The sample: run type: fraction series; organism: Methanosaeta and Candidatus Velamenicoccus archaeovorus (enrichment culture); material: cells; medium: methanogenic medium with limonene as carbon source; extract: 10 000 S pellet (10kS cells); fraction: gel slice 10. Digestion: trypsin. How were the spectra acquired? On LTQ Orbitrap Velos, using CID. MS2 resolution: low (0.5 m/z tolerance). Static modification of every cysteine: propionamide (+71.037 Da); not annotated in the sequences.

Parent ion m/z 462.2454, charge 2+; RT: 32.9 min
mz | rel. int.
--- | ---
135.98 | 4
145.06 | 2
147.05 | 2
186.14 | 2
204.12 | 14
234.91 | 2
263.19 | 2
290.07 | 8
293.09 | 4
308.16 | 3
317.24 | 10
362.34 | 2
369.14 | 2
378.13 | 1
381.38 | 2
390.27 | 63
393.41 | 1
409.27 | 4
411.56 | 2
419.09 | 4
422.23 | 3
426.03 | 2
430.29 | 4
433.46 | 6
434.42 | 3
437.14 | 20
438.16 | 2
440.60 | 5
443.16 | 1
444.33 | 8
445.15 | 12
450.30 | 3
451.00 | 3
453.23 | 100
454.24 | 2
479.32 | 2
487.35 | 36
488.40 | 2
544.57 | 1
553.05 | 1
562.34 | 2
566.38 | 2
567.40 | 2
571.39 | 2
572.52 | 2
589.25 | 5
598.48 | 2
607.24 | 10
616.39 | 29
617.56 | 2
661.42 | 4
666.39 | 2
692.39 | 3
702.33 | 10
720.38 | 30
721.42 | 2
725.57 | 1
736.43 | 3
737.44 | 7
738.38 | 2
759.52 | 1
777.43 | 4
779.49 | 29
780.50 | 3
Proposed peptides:
1. GSYEGLIGK 0.99
Modified residues: none; Error: +0.3 ppm; Matched intensity: 78%; Observed mass: 922.476 Da; Stretches of unproven order: G1-S2
Fragment ions: 145.06 is b2+, 186.14 is y2-H2O+, 204.12 is y2+, 290.07 is b3-H2O+, 308.16 is b3+, 317.24 is y3+, 390.27 is y7++, 419.09 is b4-H2O+, 430.29 is y4+, 437.14 is b4+, 438.16 is b4+ M+1, 453.23 is p-H2O++, 487.35 is y5+, 488.40 is y5+ M+1, 589.25 is b6-H2O+, 607.24 is b6+, 616.39 is y6+, 617.56 is y6+ M+1, 692.39 is a7+, 702.33 is b7-H2O+, 720.38 is b7+, 721.42 is b7+ M+1, 777.43 is b8+, 779.49 is y7+, 780.50 is y7+ M+1